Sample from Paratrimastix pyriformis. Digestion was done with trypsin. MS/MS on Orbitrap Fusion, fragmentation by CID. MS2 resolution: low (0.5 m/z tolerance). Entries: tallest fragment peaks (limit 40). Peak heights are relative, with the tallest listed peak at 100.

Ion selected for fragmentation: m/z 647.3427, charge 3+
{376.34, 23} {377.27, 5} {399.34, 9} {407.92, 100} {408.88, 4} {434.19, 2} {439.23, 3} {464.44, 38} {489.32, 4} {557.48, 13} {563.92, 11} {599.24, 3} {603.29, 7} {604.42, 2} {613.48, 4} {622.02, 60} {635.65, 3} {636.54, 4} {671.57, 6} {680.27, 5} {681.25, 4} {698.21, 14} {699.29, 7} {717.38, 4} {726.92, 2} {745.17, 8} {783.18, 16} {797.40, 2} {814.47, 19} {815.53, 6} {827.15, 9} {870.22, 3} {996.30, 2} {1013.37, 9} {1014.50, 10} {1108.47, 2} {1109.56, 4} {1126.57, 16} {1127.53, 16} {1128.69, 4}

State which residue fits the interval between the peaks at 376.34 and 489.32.
The spacing of 112.98 matches leucine or isoleucine (L/I), whose residue mass is 113.08.

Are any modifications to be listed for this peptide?
Yes, namely a TMT 6/10/11-plex tag on K14.

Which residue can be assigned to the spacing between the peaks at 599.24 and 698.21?
Gap: 98.97 | Match: valine (V) | Residue mass: 99.07

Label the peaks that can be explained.
y1	376.34
y1 13C	377.27
y5^2	407.92
b4-18	434.19
y6^2	464.44
y2	489.32
y7^2	557.48
b9^2	563.92
b5	599.24
y8^2	622.02
y9^2	671.57
b6-18	680.27
b6	698.21
y4	717.38
y10^2	745.17
b13^2	783.18
y5-17	797.40
y5	814.47
y5 13C	815.53
y12^2	870.22
b8	1013.37
b9-18	1108.47
b9	1126.57

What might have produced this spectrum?
1) NSSYFVEWIPNNIK(tmt) (prob. 0.99)

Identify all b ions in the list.
b5, b6, b8, b9 and b13.